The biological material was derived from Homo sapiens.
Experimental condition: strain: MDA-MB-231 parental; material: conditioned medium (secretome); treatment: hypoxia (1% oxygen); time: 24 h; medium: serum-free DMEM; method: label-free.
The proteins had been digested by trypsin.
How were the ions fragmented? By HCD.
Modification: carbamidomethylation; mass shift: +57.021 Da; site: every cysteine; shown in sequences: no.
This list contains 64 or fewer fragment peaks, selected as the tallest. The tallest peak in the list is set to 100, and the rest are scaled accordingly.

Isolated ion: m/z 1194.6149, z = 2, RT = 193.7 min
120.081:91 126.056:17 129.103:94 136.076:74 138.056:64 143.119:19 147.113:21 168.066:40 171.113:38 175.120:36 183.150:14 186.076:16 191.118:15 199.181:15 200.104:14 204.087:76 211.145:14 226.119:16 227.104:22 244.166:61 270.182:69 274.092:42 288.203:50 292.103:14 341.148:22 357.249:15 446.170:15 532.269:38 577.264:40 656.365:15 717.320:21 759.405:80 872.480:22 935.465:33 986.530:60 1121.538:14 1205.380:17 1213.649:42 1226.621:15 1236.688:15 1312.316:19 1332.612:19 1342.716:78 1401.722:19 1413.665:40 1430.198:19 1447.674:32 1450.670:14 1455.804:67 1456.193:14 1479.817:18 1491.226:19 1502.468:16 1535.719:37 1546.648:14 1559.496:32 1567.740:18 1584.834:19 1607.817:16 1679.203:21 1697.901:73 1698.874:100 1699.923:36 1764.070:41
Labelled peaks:
ion	m/z
immonium F	120.081
y1+	175.120
y2+	288.203
b4-H2O+	446.170
y4+	532.269
b5+	577.264
y6+	759.405
y7+	872.480
y8+	986.530
y10+	1213.649
y11+	1342.716
b12+	1401.722
y12+	1455.804
y14+	1697.901
Possible identities:
#1 FDNSLINQIENLNIQVEDIR at M+1 - tentative
#2 FDNSLINQ(deam)IENLNIQVEDIR - speculative
Source protein: Lysyl oxidase homolog 2 (LOXL2, Q9Y4K0)
Residues: 168-187
Species: Homo sapiens
Precursor neutral mass: 2387.215 Da (M+1 peak)